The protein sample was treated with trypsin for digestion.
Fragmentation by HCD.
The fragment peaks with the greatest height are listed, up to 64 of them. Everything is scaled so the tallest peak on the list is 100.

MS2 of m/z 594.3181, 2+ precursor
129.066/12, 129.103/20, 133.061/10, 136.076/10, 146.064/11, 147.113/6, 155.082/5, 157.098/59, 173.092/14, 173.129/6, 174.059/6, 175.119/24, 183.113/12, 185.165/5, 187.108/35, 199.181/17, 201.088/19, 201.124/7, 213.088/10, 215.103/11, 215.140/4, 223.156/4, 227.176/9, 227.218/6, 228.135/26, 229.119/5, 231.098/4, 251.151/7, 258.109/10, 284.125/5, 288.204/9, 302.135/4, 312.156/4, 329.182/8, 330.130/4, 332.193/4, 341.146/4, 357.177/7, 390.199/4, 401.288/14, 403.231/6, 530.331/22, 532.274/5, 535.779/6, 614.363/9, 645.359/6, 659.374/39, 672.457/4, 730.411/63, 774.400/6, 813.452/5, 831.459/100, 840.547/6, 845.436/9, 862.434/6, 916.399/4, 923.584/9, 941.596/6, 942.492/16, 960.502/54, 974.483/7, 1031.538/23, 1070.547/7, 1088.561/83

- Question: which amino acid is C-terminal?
  R = arginine.

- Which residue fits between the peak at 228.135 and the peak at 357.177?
  Observed 129.042, residue mass 129.043, matched to glutamate (E).

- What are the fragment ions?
  175.119 is y1, 288.204 is y2, 401.288 is y3, 530.331 is y4, 659.374 is y5, 730.411 is y6, 831.459 is y7, 960.502 is y8, 1031.538 is y9, 1088.561 is y10, 157.098 is b2, 228.135 is b3, 357.177 is b4, 813.452 is y7-H2O, 942.492 is y8-H2O, 1070.547 is y10-H2O, 535.779 is y10-H2O²⁺, 129.103 is a2, 329.182 is a4, 129.066 is GA internal, 155.082 is TA-H2O internal, 173.092 is TA internal, 199.181 is LI-CO internal, 201.088 is AE internal, 213.088 is ET-H2O internal, 227.176 is LI internal, 231.098 is ET internal, 258.109 is GAE internal, 284.125 is AET-H2O internal, 302.135 is AET internal, 330.130 is AEE internal

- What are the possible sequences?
  VGAETAEELIR [99%]

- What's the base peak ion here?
  m/z 831.459 is labelled y7, which refers to the last 7 residues (TAEELIR), charge 1+.

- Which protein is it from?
  Synaptosomal-associated protein 29 isoform X1 (snap29, A0AC58G757), residues 77 to 87.

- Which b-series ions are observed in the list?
  b2, b3 and b4.